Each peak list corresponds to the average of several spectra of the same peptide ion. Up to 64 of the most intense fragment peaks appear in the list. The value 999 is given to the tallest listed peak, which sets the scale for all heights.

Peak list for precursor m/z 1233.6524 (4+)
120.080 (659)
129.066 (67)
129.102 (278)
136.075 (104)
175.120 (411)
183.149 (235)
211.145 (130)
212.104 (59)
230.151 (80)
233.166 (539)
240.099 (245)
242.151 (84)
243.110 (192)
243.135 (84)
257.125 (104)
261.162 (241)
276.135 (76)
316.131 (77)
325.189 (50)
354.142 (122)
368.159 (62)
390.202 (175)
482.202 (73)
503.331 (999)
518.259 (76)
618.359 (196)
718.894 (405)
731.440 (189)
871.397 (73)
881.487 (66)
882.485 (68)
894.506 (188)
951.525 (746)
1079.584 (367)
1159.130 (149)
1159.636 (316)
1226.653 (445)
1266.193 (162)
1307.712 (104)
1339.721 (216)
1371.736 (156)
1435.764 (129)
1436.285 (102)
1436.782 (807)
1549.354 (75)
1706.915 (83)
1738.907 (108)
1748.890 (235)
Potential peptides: {"FLEQQNQVLQTKWELLQQM(+15.99)NVGTRPINLEPIFQGYIDSLKR": "90%"}
Modifications: oxidation on M19; Theoretical neutral mass: 4930.5804 Da; Source protein: Keratin, type II cytoskeletal 2 epidermal (KRT2, P35908); Position in protein: 198-238; Species: Homo sapiens; Stretches of unproven order: F1-L2, Q5-V21, G22-E29, S38-K40
Fragment matches:
mz,ion
175.120,y1 +R
503.331,y4 +SLK
618.359,y5 +D
731.440,y6 +I
894.506,y7 +Y
951.525,y8 +G
1079.584,y9 +Q
1226.653,y10 +F
1339.721,y11 +I
1436.782,y12 +P
718.894,y12^2+
1159.130,y20^2+
261.162,b2 +FL
390.202,b3 +E
518.259,b4 +Q
871.397,b7-17
233.166,a2
183.149,internal-PI-28
211.145,internal-PI
230.151,internal-TK
242.151,internal-LQ
243.110,internal-QN
243.135,internal-LE
257.125,internal-QQ
276.135,internal-FQ
316.131,internal-WE
325.189,internal-PIN
120.080,imm(F)
136.075,imm(Y)
1159.636,y20^2+ isotope

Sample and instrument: Sample from Homo sapiens. Fragmentation type: HCD.